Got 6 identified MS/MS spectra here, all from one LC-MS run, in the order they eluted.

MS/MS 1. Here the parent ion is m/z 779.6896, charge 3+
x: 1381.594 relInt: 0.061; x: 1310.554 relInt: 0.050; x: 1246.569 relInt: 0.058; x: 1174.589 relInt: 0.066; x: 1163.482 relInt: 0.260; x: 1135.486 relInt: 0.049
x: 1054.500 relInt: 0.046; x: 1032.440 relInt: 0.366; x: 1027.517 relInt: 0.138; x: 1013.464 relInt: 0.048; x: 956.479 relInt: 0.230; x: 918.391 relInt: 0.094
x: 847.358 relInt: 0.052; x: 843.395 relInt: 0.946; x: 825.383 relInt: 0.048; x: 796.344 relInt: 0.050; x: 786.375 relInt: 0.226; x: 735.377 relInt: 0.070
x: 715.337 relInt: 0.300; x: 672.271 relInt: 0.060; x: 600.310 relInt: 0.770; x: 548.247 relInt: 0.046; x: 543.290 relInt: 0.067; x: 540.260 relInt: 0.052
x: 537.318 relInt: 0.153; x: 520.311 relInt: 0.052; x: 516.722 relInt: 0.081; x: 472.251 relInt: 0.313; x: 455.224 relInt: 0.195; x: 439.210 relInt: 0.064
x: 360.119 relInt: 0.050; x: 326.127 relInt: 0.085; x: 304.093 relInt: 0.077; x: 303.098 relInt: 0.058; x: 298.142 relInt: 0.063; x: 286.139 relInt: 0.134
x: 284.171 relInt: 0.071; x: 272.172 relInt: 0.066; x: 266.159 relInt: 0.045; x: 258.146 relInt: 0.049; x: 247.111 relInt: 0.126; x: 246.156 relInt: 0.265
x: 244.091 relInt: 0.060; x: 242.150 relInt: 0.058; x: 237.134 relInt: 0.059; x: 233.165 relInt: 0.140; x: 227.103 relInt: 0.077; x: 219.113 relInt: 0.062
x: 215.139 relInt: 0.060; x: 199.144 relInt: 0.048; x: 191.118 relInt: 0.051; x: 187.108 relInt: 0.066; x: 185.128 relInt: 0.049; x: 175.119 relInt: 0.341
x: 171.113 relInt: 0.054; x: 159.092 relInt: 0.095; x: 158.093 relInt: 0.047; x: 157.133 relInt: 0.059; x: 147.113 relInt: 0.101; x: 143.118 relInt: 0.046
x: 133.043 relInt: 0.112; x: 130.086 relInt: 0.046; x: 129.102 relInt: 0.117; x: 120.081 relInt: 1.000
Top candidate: MGHLTC[Carbamidomethyl]FAGGMFALGADGAPEAR (very high)
PTMs: carbamidomethylation on C6; Precursor error: -1.3 ppm; Intensity explained: 78%; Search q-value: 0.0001
Peak annotations:
F immonium	120.08
y9	843.40
y6	600.31
b10	1032.44
y1	175.12
y4	472.25
y7	715.34
y2	246.16
b11	1163.48
y10	956.48
y8	786.38
y4-NH3	455.22
y11	1027.52
C(cam) immonium	133.04
b8	918.39
b3	326.13
b10²⁺	516.72
internal PE	227.10
y5	543.29
y12	1174.59
b4	439.21
internal APE	298.14
internal FA	219.11
b13	1381.59
internal GAD	244.09
internal LT	215.14
internal AL-CO	157.13
internal ALG	242.15
internal LG	171.11
b7	847.36
b5	540.26
internal FA-CO	191.12
b12	1310.55
internal AL	185.13
a11	1135.49
y9-H2O	825.38
y1-NH3	158.09
internal LG-CO	143.12

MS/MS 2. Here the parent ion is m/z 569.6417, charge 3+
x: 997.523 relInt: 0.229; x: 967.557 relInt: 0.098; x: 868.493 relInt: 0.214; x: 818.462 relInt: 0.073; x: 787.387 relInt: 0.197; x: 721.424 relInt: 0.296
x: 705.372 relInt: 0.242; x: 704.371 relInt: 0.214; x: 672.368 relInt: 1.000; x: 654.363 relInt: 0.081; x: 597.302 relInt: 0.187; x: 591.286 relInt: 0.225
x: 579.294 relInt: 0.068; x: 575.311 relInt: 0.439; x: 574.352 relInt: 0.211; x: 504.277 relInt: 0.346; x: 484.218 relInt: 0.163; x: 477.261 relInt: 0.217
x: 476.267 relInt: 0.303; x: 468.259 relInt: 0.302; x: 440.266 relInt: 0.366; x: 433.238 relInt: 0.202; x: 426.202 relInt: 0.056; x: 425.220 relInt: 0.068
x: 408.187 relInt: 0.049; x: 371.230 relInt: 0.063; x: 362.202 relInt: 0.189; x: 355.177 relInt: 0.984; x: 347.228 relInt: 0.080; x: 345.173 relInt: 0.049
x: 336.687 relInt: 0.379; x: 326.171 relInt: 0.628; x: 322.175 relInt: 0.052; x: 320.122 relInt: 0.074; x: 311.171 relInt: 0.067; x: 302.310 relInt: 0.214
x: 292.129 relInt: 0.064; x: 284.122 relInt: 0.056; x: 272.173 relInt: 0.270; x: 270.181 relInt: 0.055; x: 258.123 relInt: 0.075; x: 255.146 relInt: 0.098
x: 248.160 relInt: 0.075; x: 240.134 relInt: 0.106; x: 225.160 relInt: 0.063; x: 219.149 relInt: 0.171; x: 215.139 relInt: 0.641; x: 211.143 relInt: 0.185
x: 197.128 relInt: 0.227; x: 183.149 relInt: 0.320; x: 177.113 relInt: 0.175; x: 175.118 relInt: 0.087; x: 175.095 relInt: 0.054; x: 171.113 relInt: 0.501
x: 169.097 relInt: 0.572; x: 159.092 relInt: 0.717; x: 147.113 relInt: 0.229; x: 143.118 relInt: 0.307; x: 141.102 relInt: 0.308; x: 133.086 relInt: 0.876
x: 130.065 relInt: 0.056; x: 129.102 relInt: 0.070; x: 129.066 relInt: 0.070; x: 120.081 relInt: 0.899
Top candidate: EIPAWIPLDPAAANTK (very high)
PTMs: none; Precursor error: -0.4 ppm; Intensity explained: 46%; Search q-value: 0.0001; Taxon: Mus musculus
Peak annotations:
y7	672.37
internal PAW	355.18
W immonium	159.09
a2	215.14
internal PLD	326.17
y6	575.31
y7²⁺	336.69
y5	504.28
internal IPAW	468.26
y1	147.11
y10	997.52
y4	433.24
y8	787.39
y3	362.20
b5	597.30
internal PAA	240.13
y7-H2O	654.36
y2	248.16
y1-H2O	129.10
b5-H2O	579.29
internal PAAA	311.17
internal DPA	284.12
b3-H2O	322.18
y3-NH3	345.17

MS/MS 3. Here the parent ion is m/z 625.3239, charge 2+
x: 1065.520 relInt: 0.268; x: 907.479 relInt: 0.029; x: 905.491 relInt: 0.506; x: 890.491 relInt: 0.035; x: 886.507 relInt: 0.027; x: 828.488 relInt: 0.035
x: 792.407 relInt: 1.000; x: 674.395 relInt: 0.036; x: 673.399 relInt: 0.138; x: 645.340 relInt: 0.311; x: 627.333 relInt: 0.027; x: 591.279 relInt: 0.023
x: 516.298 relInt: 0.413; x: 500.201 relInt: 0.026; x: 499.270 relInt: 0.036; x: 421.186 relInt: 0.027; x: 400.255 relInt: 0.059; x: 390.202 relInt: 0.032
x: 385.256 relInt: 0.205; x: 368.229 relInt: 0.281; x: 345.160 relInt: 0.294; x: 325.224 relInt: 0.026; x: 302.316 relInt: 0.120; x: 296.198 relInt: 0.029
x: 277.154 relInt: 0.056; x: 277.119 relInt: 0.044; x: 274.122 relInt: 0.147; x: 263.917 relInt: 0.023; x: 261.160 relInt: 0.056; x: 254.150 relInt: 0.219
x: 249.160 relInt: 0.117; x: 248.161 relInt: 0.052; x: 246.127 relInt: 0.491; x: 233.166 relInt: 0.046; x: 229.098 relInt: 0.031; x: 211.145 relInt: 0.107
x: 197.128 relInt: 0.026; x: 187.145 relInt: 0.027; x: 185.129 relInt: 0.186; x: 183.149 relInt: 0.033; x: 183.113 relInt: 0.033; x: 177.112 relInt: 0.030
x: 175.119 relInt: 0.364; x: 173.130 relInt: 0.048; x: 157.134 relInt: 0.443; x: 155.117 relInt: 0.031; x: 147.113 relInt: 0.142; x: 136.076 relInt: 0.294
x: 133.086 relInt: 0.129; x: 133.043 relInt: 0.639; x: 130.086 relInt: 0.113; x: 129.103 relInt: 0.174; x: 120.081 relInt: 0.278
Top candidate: ALC[Carbamidomethyl]IFEMPLR (very high)
PTMs: carbamidomethylation on C3; Precursor error: -2.1 ppm; Intensity explained: 74%; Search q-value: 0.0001; Taxon: Mus musculus
Peak annotations:
y6	792.41
C(cam) immonium	133.04
y7	905.49
internal LC[Carbamidomethyl]-CO	246.13
a2	157.13
y4	516.30
y1	175.12
y5	645.34
b3	345.16
y3-NH3	368.23
F immonium	120.08
y8	1065.52
y3	385.26
b2	185.13
internal LC[Carbamidomethyl]	274.12
internal PL	211.15
internal IF	261.16
internal IF-CO	233.17
internal FE	277.12
y4-NH3	499.27
internal PL-CO	183.15
internal IFE	390.20
y5-H2O	627.33

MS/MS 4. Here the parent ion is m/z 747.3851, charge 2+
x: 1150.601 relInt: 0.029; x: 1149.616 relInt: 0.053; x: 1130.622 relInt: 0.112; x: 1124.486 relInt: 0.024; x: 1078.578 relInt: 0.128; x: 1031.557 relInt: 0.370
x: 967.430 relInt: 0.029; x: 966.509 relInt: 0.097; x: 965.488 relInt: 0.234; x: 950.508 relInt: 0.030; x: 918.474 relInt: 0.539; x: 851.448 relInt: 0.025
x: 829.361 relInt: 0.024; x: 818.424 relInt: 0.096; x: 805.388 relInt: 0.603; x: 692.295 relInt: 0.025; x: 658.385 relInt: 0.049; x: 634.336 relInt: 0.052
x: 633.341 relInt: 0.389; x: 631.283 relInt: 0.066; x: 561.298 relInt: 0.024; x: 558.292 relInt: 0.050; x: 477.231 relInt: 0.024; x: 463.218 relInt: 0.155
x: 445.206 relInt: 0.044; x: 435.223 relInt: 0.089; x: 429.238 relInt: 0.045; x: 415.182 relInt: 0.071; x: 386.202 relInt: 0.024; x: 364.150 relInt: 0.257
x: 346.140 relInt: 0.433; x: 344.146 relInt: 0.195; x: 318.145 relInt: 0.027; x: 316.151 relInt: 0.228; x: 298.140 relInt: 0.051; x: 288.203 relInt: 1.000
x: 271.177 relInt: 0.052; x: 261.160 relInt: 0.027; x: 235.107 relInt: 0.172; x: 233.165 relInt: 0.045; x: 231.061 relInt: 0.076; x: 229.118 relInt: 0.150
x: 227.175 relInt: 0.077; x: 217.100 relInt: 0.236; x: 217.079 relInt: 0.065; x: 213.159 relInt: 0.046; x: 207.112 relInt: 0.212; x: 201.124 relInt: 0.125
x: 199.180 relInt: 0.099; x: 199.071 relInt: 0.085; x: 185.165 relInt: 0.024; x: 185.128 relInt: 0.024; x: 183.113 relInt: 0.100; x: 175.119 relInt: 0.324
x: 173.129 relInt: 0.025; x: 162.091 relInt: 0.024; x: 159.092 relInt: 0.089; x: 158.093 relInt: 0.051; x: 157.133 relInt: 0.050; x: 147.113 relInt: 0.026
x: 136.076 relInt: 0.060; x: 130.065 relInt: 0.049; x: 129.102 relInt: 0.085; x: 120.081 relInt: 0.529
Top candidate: FSEVILGDVMDIR (very high)
PTMs: none; Precursor error: -2.6 ppm; Intensity explained: 75%; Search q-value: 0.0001; Taxon: Mus musculus
Peak annotations:
y2	288.20
y7	805.39
y8	918.47
F immonium	120.08
b3-H2O	346.14
y5	633.34
y9	1031.56
y1	175.12
b3	364.15
b2-H2O	217.10
internal SEV	316.15
a2	207.11
b2	235.11
b4	463.22
internal EV	229.12
internal EV-CO	201.12
y10	1130.62
internal IL-CO	199.18
a4	435.22
internal IL	227.18
y2-NH3	271.18
internal SEV-H2O	298.14
y1-NH3	158.09
b5-H2O	558.29
internal VI	213.16
internal SEVI	429.24
b4-H2O	445.21
internal VI-CO	185.17
y3-NH3	386.20

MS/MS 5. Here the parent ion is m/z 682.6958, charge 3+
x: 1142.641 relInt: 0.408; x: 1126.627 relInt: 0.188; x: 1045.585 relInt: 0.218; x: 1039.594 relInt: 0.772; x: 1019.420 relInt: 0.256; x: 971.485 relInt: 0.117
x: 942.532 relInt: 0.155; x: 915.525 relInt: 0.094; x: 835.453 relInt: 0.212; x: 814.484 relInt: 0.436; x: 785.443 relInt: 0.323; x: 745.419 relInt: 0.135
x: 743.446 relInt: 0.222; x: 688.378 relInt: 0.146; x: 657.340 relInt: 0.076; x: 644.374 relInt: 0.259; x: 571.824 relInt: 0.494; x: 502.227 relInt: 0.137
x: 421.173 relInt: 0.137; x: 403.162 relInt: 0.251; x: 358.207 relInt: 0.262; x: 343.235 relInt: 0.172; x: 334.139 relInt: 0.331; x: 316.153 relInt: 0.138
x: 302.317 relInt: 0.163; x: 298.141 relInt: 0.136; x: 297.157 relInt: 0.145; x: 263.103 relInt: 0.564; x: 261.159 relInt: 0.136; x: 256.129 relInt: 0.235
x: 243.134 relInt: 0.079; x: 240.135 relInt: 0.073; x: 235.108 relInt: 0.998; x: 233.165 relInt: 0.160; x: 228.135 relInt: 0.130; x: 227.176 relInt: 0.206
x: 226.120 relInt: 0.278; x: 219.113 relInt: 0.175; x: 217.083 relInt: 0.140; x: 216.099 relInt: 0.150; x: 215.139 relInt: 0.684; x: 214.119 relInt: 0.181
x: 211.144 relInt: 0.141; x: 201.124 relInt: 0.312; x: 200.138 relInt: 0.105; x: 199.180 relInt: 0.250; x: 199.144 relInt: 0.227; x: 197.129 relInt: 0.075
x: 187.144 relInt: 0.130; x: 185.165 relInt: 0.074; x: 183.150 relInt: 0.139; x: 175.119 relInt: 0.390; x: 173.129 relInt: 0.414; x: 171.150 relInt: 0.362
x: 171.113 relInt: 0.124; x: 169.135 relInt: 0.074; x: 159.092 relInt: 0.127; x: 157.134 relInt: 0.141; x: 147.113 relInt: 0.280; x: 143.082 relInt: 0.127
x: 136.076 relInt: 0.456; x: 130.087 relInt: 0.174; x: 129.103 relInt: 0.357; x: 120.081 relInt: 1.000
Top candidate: LSDFAAALDPPLFMAKPNK (very high)
PTMs: none; Precursor error: -0.0 ppm; Intensity explained: 34%; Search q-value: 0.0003; Taxon: Mus musculus
Peak annotations:
F immonium	120.08
y10²⁺	571.82
a2	173.13
y10	1142.64
y1-H2O	129.10
internal DFA	334.14
b2	201.12
y1	147.11
y3	358.21
y9	1045.59
y7	835.45
internal AAA	214.12
y1-NH3	130.09
y6	688.38
b3	316.15
internal SDFA	421.17
b3-H2O	298.14
y2	261.16
internal PPLFMA	657.34

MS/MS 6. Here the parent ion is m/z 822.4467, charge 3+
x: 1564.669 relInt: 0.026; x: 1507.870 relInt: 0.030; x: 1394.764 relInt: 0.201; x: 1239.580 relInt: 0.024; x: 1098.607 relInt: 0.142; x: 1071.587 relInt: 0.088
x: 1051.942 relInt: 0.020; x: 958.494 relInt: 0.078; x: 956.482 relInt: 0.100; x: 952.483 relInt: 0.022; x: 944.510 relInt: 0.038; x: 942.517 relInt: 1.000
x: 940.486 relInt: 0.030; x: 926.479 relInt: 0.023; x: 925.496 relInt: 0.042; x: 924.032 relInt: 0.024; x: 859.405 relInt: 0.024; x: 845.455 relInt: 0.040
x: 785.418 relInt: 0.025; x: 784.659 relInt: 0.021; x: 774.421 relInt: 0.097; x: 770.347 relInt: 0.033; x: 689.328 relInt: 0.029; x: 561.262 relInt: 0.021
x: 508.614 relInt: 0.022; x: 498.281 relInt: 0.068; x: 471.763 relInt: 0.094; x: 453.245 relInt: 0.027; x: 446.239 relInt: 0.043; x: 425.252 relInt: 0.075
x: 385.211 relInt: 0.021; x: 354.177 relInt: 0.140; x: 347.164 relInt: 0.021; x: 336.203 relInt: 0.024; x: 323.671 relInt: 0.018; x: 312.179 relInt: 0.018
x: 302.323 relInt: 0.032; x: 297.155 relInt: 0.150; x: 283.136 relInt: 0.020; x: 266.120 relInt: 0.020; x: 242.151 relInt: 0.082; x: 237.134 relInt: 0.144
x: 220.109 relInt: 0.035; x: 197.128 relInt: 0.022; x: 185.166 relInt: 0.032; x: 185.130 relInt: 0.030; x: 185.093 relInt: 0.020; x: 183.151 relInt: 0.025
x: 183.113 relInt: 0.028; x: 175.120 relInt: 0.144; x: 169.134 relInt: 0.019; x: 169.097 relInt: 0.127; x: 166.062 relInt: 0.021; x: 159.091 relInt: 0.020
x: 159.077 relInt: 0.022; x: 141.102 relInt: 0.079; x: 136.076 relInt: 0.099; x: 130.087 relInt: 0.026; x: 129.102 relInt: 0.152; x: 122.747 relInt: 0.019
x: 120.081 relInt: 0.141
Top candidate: LGVDGAGFLQIPAQGVPAYLSVHR (high)
PTMs: none; Precursor error: -1.8 ppm; Intensity explained: 74%; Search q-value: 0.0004; Taxon: Mus musculus
Peak annotations:
y8	942.52
y13	1394.76
internal PAQ	297.16
y1	175.12
internal VH	237.13
y10	1098.61
F immonium	120.08
internal PAQG	354.18
internal PA	169.10
Y immonium	136.08
y6	774.42
y8²⁺	471.76
b11	1071.59
internal LQ	242.15
internal PA-CO	141.10
b10	958.49
y4	498.28
internal GFLQ	446.24
y8-NH3	925.50
y7	845.46
b10-H2O	940.49
internal PAQGV	453.25
internal VP	197.13
b4	385.21
internal VP-CO	169.13
y2	312.18

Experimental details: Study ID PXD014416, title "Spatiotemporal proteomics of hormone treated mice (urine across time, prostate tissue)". Derived from Mus musculus. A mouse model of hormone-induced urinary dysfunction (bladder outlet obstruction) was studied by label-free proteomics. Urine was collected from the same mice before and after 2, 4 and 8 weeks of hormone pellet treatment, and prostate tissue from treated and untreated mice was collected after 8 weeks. The protease used was trypsin. Setup: Q Exactive, HCD.